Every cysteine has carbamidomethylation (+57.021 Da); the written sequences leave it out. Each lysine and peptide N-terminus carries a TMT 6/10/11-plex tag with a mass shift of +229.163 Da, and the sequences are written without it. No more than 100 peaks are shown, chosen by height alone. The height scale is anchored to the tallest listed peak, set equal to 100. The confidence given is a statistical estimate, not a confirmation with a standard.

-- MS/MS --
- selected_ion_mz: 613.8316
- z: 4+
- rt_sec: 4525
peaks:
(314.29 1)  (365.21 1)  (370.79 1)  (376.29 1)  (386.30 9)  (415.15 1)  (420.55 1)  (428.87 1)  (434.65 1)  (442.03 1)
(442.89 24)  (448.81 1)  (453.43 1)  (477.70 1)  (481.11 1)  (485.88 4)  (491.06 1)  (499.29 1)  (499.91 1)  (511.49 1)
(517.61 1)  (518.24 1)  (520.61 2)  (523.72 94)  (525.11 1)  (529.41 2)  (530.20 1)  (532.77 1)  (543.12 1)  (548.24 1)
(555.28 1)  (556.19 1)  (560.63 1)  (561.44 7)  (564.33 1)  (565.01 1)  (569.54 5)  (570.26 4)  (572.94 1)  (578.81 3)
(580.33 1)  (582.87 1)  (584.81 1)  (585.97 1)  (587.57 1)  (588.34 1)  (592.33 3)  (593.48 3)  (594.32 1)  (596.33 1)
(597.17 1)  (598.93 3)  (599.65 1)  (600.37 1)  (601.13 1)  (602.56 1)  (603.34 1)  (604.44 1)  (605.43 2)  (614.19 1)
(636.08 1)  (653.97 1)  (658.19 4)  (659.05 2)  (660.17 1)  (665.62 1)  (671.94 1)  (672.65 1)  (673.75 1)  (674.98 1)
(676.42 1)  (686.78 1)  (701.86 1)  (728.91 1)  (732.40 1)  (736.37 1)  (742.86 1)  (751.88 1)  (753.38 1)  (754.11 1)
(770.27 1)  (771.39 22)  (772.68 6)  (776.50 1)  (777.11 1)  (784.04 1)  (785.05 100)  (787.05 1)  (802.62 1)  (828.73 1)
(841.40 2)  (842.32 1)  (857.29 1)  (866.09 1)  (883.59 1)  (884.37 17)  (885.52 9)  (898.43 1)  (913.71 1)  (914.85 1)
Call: VEAELLPQCWEQINHK (0.99)
Modifications: only the fixed ones | Calculated monoisotopic mass: 2451.2986 Da | Precursor error: -0.5 ppm | Protein match: RAB11-binding protein RELCH (Relch, Q148V7) | Location: 597-612 | Organism: Mus musculus | Measured neutral mass: 2451.297 Da | Residues whose order the peaks leave open: V1-A3, P7-C9, W10-K16
Matched peaks: y10²⁺ (785.05), y10³⁺ (523.72), b5 (771.39), b6 (884.37), b6 iso1 (885.52), b5²⁺ (386.30), y11³⁺ (561.44), b4 (658.19), y7²⁺ (592.33), b3 (529.41), b4 iso1 (659.05)

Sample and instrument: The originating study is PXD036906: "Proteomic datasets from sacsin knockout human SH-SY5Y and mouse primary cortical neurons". Organism of origin: Mus musculus. The peptides result from digestion with trypsin. Fragmentation technique: CID. Fragment masses are of low resolution, good to about 0.5 m/z.